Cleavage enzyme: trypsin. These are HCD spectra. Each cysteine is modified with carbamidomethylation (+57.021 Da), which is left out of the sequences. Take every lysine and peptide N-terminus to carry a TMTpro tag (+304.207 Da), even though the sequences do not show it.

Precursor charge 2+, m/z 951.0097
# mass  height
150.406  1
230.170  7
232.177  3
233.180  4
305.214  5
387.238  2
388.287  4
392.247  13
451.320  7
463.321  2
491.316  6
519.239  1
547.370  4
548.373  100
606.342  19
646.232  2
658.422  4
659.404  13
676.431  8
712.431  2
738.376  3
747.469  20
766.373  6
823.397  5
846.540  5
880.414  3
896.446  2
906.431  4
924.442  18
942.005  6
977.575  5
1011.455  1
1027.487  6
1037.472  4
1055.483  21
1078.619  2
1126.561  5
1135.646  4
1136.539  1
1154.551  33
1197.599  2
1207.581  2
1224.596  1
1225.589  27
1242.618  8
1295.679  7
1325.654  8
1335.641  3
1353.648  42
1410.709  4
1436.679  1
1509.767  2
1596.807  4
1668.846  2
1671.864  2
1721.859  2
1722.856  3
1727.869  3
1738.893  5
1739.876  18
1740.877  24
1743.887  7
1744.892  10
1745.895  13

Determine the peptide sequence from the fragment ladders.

Precursor neutral mass is 1900.005 Da (m/z 951.0097, charge state 2+).

The y ions, taken from the C-terminus, build up from water plus a proton (19.018):
y1 451.320: +432.302 = K(+304.21)
y2 548.373: +97.053 = P
y3 676.431: +128.058 = Q
y4 747.469: +71.038 = A
y5 846.540: +99.071 = V
y6 977.575: +131.035 = M
y7 1078.619: +101.044 = T
y8 1135.646: +57.027 = G
y9 1295.679: +160.033 = C(+57.02)
y10 1410.709: +115.030 = tentatively D
y11 1509.767: +99.058 = V
Remainder from the last y ion to MH+: 391.25 = S with the terminal +304.21

From the N-terminus, the b series, with one proton (1.007) as its origin:
b1 392.247: +391.240 = S with the terminal +304.21
b2 491.316: +99.069 = V
b3 606.342: +115.026 = tentatively D
b4 766.373: +160.031 = C(+57.02)
b5 823.397: +57.024 = G
b6 924.442: +101.045 = T
b7 1055.483: +131.041 = M
b8 1154.551: +99.068 = V
b9 1225.589: +71.038 = A
b10 1353.648: +128.059 = Q
Subtract the last b ion from the whole peptide (MH+, less water): 529.35 = possibly K(+304.21) + P (order not shown)

Combined: SV(115.026 Da)CGTMVAQPK. These steps give only the mass of each gap.

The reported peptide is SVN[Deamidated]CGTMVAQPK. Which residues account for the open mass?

N[Deamidated] accounts for the 115.026 gap (calc. 115.027).
The whole peptide comes to 1900.004 Da, against 1900.005 measured.

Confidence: firm
Peaks accounted for:
mz,ion
305.214,intact tag
392.247,b1+
451.320,y1+
463.321,a2+
491.316,b2+
548.373,y2+
606.342,b3+
658.422,y3-H2O+
659.404,y3-NH3+
676.431,y3+
738.376,a4+
747.469,y4+
766.373,b4+
823.397,b5+
846.540,y5+
896.446,a6+
906.431,b6-H2O+
924.442,b6+
942.005,parent-H2O++
977.575,y6+
1027.487,a7+
1037.472,b7-H2O+
1055.483,b7+
1078.619,y7+
1126.561,a8+
1135.646,y8+
1136.539,b8-H2O+
1154.551,b8+
1197.599,a9+
1207.581,b9-H2O+
1225.589,b9+
1295.679,y9+
1325.654,a10+
1335.641,b10-H2O+
1353.648,b10+
1410.709,y10+
1509.767,y11+